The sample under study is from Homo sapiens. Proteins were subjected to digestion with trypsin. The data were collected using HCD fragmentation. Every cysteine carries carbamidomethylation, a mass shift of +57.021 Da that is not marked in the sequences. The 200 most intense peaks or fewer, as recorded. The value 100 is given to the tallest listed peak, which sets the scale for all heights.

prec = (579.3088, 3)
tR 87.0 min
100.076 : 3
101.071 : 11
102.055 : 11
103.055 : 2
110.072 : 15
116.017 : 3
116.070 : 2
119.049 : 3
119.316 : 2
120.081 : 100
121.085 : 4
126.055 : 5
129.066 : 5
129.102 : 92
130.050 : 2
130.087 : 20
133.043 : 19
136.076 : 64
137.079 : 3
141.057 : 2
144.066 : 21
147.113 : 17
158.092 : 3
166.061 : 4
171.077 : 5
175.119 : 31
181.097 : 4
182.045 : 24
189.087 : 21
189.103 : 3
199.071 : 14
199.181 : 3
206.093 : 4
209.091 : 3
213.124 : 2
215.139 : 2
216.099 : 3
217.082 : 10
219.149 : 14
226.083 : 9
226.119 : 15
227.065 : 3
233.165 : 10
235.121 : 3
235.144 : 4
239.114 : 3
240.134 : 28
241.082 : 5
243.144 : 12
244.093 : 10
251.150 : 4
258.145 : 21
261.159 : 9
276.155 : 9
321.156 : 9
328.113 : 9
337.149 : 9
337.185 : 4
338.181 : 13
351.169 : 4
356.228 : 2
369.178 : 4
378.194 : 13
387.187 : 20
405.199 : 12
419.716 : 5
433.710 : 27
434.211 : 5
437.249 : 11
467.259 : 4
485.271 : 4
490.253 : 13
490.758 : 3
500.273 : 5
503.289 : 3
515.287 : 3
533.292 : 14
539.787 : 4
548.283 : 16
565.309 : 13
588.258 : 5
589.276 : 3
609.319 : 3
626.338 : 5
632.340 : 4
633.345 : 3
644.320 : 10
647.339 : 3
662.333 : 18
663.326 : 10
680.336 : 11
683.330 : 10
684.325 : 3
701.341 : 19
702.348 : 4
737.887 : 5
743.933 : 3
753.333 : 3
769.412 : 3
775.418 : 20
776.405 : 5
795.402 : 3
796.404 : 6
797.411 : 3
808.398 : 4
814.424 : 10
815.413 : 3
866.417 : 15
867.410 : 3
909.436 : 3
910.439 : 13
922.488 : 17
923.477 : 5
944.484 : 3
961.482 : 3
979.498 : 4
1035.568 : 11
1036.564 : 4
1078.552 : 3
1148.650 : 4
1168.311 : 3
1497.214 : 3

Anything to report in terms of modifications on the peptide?
No, there is none to report.

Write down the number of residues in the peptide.
A total of 14 residues.

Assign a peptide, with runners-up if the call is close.
DTENKILFLEKEEK - very strong

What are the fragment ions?
102.055 = imm E; 120.081 = imm F; 121.085 = imm F iso1; 129.102 = y1-18; 130.087 = y1-17; 147.113 = y1; 189.087 = a2; 199.071 = b2-18; 217.082 = b2; 258.145 = y2-18; 276.155 = y2; 328.113 = b3-18; 351.169 = b6^2+; 356.228 = int NKI; 387.187 = y3-18; 405.199 = y3; 485.271 = int ENKI; 500.273 = int LEKE; 515.287 = y4-18; 533.292 = y4; 588.258 = b5; 644.320 = y5-18; 662.333 = y5; 683.330 = b6-18; 684.325 = b6-17; 701.341 = b6; 702.348 = b6 iso1; 775.418 = y6; 795.402 = b13^2+; 796.404 = b7-18; 797.411 = b7-18 iso1; 814.424 = b7; 922.488 = y7; 944.484 = b8-17; 961.482 = b8; 1035.568 = y8; 1036.564 = y8 iso1; 1148.650 = y9

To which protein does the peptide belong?
Amyloid beta A4 precursor protein-binding family B member 1-interacting protein (APBB1IP, Q7Z5R6), residues 250 to 263.

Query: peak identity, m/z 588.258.
The peak at m/z 588.258 is b5: the first 5 residues (DTENK), charge 1+.